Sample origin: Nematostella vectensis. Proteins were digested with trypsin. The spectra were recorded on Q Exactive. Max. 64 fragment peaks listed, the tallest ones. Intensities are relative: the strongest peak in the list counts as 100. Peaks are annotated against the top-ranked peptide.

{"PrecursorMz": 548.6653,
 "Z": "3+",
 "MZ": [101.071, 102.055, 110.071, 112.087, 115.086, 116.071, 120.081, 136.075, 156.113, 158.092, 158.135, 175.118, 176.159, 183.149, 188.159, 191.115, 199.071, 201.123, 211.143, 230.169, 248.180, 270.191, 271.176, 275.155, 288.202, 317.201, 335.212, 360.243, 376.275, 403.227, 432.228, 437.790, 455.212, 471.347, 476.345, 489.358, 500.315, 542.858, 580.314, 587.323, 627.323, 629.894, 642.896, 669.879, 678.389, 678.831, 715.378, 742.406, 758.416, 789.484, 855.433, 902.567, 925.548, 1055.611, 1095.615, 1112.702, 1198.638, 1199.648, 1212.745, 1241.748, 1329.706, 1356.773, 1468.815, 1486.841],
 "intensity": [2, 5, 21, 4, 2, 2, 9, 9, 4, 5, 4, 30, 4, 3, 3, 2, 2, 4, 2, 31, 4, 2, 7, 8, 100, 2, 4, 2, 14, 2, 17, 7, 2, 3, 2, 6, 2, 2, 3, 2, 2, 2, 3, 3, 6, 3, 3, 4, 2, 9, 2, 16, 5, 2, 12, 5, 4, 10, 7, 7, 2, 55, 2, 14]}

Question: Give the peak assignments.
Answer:
mz,ion
102.055,imm(E)
112.087,imm(R-NH3)
158.092,y_1-NH3
175.118,y_1
183.149,LP-CO internal
211.143,LP internal
230.169,tag ion
270.191,y_2-H2O
271.176,y_2-NH3
288.202,y_2
317.201,b_1
403.227,y_3
432.228,b_2
455.212,PLED internal
471.347,K(+229.16)L internal
500.315,b_5²⁺
669.879,b_8-H2O²⁺
742.406,y_6
789.484,b_3
902.567,b_4
1112.702,b_6
1212.745,y_8
1241.748,b_7
1356.773,b_8

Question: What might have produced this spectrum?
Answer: (+229.16)-SN(+0.98)K(+229.16)LPLEDIR
Conf.: 0.99
Other contenders: none

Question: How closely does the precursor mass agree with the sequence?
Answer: That is an error of +4.9 ppm, since the calculated m/z is 548.6626.

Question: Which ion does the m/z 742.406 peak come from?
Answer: mz=742.406; ion=y_6; description=the last 6 residues (PLEDIR), charge 1+

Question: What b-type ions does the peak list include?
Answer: b1, b2, b3, b4, b5, b6, b7 and b8.

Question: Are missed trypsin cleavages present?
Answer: Yes, 1: after K3.